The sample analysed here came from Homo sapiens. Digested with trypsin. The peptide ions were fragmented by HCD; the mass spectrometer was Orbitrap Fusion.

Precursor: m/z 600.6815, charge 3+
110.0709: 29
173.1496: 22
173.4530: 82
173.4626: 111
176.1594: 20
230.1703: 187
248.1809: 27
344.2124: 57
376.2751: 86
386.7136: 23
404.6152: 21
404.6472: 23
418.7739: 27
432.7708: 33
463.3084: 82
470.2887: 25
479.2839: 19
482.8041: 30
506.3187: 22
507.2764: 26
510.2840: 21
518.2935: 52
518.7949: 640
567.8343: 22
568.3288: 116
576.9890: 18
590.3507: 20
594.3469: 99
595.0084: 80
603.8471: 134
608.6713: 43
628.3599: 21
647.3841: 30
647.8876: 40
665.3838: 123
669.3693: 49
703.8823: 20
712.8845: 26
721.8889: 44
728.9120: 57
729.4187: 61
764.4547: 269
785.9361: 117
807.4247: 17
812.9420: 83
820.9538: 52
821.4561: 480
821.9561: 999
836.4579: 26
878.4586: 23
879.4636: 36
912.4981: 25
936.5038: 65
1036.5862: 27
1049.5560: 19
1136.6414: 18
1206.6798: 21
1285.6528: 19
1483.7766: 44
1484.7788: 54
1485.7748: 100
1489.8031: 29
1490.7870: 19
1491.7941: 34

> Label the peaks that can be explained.
y1 +K(+229.16) (376.2751); y2 +S (463.3084); y3 +M (594.3469); y4 +A (665.3838); y5 +V (764.4547); y7 +GD (936.5038); y8++ +K(+229.16) (647.3841); y9++ +Y (728.9120); b1 +(+229.16)-N (344.2124); b2 +Y (507.2764); b3++ +K(+229.16) (432.7708); b5 +GD (1036.5862); b5++ (518.7949); b6++ +V (568.3288); b7 +A (1206.6798); b7++ (603.8471); b8++ +M (669.3693); b9++ +S (712.8845); b5-NH3++ (510.2840); b9-H2O++ (703.8823); a2 (479.2839); precursor-NH3+++ (595.0084); intact tag (230.1703); y8++ M+1 (647.8876); y9++ M+1 (729.4187)

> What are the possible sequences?
(+229.16)-NYK(+229.16)GDVAMSK(+229.16), probability 0.99

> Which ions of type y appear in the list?
y1, y2, y3, y4, y5, y7, y8 and y9.

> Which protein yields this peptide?
AP-1 complex subunit mu-2 (AP1M2, Q9Y6Q5), residues 20 to 29.